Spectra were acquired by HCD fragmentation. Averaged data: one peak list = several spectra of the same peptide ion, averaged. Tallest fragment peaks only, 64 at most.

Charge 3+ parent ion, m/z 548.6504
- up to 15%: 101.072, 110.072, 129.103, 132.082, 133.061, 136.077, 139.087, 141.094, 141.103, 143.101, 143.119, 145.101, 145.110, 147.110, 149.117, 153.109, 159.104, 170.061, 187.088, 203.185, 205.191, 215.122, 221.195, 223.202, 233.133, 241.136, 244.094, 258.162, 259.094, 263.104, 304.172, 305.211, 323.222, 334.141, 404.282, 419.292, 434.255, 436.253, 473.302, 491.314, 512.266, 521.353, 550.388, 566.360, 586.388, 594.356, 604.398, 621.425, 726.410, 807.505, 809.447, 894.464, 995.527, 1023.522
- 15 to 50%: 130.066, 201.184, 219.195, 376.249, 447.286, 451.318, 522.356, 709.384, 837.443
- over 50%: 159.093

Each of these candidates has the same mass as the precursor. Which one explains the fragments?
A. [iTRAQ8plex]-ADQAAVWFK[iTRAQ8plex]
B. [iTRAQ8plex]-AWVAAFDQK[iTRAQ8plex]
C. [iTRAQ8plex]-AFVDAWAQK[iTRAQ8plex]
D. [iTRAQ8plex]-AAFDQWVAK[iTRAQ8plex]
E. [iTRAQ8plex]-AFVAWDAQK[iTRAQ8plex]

Choose D, [iTRAQ8plex]-AAFDQWVAK[iTRAQ8plex]. Matches (b and y ions) = 2 for A, 2 for B, 2 for C, 10 for D and 2 for E.

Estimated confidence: confident
Peaks accounted for: 101.072 (Imm-Q), 159.093 (Imm-W), 244.094 (int DQ), 263.104 (int FD), 305.211 (intact tag), 334.141 (int AFD), 376.249 (b1), 419.292 (a2), 447.286 (b2), 451.318 (y1), 522.356 (y2), 566.360 (a3), 594.356 (b3), 604.398 (y3-NH3), 621.425 (y3), 709.384 (b4), 807.505 (y4), 809.447 (a5), 837.443 (b5), 995.527 (a6), 1023.522 (b6)